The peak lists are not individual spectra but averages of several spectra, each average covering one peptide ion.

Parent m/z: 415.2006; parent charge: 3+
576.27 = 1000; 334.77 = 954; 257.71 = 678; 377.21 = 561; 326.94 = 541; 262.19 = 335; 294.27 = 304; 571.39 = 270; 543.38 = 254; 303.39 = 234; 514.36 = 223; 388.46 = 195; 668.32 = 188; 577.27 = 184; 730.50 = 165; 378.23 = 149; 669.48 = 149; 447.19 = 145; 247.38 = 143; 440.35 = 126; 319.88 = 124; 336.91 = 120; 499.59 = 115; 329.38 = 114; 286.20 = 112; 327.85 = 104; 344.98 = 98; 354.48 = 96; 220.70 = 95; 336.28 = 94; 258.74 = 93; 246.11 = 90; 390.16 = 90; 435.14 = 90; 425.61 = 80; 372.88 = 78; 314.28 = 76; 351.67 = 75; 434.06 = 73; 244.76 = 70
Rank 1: (tmt)-C(cam)GEPGHMAR
Chance of being right: 99%
PTMs: a TMT 6/10/11-plex tag on the N-terminus and carbamidomethylation on C1
Elemental formula: C47[13C]4H83N16[15N]O15S2
Calculated monoisotopic mass: 1242.5801 Da
Backbone bonds with an ion: 6 of 8
Interpreted peaks:
| m/z | ion |
|---|---|
| 246.11 | y2 |
| 257.71 | y4^2 |
| 286.20 | y5^2 |
| 334.77 | y6^2 |
| 377.21 | y3 |
| 378.23 | y3 iso1 |
| 390.16 | b1 or y7-18^2 |
| 434.06 | b6^2 |
| 447.19 | b2 |
| 514.36 | y4 |
| 571.39 | y5 |
| 576.27 | b3 |
| 577.27 | b3 iso1 |
| 668.32 | y6 |

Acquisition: Organism of origin: Zea mays. For these spectra the fragmentation method was CID. Fragment m/z values are accurate only to about 0.5.